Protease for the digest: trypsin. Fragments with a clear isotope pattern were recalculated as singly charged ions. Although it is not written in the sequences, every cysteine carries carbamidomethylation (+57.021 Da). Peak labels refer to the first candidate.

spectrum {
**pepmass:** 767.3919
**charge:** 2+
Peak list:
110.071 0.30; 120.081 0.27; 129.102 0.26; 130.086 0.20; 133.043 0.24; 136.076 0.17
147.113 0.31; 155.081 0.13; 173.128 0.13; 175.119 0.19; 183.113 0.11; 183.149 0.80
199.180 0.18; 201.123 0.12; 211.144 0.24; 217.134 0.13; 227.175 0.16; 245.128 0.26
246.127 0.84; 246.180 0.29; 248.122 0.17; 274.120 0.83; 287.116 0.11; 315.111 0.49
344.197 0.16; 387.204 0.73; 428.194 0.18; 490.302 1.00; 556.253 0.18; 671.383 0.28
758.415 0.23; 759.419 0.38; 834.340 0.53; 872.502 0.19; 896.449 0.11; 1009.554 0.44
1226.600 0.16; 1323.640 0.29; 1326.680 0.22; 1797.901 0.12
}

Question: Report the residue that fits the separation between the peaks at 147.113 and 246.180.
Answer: It works out to 99.067, which fits valine (V) (residue mass 99.068).

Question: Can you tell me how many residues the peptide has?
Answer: It contains 13 residues.

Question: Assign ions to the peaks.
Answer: 120.081 imm(F) | 129.102 y1-H2O | 130.086 y1-NH3 | 133.043 imm(C(cam)) | 136.076 imm(Y) | 147.113 y1 | 183.149 a2 | 211.144 b2 | 246.180 y2 | 315.111 PGC internal | 344.197 PFV internal | 428.194 LPGC internal | 490.302 y4 | 556.253 PGCLQ internal | 896.449 y7 | 1323.640 y11

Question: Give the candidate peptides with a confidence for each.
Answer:
1) PLPGCLQYDPFVK, 99%

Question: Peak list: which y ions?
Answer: y1, y2, y4, y7 and y11.

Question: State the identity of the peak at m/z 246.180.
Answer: The signal at m/z 246.180 is annotated y2: the last 2 residues (VK), charge 1+.

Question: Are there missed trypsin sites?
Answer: It has none.

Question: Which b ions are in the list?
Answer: b2.